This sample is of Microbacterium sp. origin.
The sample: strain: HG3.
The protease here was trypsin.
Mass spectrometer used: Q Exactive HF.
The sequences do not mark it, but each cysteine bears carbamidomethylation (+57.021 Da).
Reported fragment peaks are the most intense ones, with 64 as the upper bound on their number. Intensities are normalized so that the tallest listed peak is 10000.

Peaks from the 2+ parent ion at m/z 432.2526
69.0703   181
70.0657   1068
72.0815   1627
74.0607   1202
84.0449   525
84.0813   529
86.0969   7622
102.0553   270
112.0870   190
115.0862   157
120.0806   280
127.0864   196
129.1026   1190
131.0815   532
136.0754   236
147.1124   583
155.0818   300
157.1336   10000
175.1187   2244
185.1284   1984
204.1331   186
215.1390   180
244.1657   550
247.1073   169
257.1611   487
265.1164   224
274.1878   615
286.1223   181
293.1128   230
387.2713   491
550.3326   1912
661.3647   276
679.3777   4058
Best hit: AIEYLVR
Probability correct: 99%
Molecular formula: C40H66N10O11 | Calculated monoisotopic mass: 862.4913 Da | Error: -0.7 ppm | Bonds covered: 5 of 6 | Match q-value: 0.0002 | Observed mass: 862.491 Da | Residues the ladder does not order: A1-I2
Ions assigned:
157.1336,a2
86.0969,imm. L/I
679.3777,y5
175.1187,y1
185.1284,b2
550.3326,y4
72.0815,imm. V
274.1878,y2
84.0449,imm. E-H2O
387.2713,y3
257.1611,y2-NH3
661.3647,y5-H2O
102.0553,imm. E
136.0754,imm. Y
293.1128,internal-EY
265.1164,internal-EY-CO
112.0870,imm. R-NH3